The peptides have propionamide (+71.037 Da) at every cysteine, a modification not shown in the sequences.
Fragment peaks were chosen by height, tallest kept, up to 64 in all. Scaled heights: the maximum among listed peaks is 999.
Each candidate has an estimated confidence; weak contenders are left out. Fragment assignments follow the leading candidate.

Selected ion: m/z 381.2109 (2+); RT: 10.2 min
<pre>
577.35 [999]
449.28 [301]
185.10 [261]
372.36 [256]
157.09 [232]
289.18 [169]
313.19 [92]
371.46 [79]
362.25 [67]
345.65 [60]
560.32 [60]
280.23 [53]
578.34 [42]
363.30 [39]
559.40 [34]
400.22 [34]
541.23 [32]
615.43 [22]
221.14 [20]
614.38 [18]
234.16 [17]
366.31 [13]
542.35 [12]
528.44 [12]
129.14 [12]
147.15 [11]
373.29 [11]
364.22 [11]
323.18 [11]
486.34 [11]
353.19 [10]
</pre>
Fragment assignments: y1 147.15, y2 234.16, y4 362.25, y5 449.28, y6 577.35, y6^2+ 289.18, y7^2+ 345.65, b2 185.10, b3 313.19, b4 400.22, b7 615.43, y6-18 559.40, y6-17 560.32, y6-18^2+ 280.23, a2 157.09, precursor-18^2+ 372.36, y6 iso1 578.34
Possible sequences:
* ALQSGASK: near certain, 99%
PTMs: none; Theoretical neutral mass: 760.4079 Da; Matched intensity: 90%; Cleavages seen: 6 of 7; Protein match: Argininosuccinate synthase (argG, Q186Z6); Stretches of unproven order: G5-A6

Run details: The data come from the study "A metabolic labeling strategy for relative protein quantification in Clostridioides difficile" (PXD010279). Derived from Clostridioides difficile 630. The study establishes 15N metabolic labeling for relative protein quantification in Clostridioides difficile 630Δerm. Cytosolic proteomes of cells grown in complex medium (BHI) and two minimal media (CDMM, CDCM), harvested in late exponential and early stationary phase in biological triplicates, were spiked with a 15N-labelled heavy standard and compared with label-free quantification (NSAF, LFQ). Sample conditions: strain: 630Δerm; material: cells; extract: cytosolic protein fraction; medium: brain heart infusion (BHI) complex medium; time: late exponential phase; internal standard: 15N-labelled cells grown on 15N-CDCM. Protease used: trypsin. These are CID spectra acquired on LTQ Orbitrap Velos. Fragment m/z values are accurate only to about 0.5.